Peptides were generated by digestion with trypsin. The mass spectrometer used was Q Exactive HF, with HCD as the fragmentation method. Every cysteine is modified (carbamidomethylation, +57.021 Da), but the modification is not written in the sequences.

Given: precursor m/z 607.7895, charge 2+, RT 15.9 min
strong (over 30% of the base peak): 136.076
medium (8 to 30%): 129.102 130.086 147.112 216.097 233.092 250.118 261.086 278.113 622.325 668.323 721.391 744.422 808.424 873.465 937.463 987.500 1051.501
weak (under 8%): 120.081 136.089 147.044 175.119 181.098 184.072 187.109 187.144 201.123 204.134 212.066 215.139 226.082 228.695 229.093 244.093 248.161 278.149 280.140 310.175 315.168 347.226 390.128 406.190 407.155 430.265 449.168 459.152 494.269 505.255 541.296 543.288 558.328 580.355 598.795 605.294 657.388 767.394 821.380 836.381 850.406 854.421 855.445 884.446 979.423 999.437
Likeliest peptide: YNESVQM(+15.99)TVK (99%)
Chemical formula: C51H83N13O19S | Mass error: -0.4 ppm | Explained intensity: 67% | Cleavages seen: 8 of 9 | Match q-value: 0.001 | Order not fixed by the main ion series: T8-V9
Explained peaks:
* 147.112 = y1
* 347.226 = y3
* 494.269 = y4
* 622.325 = y5
* 721.391 = y6
* 808.424 = y7
* 937.463 = y8
* 1051.501 = y9
* 278.113 = b2
* 407.155 = b3
* 129.102 = y1-18
* 130.086 = y1-17
* 430.265 = y4-64
* 605.294 = y5-17
* 657.388 = y6-64
* 744.422 = y7-64
* 873.465 = y8-64
* 261.086 = b2-17
* 390.128 = b3-17
* 250.118 = a2
* 187.109 = internal SV
* 201.123 = internal TV
* 216.097 = internal NE-28
* 226.082 = internal NE-18
* 244.093 = internal NE
* 315.168 = internal SVQ
* 136.076 = immonium Y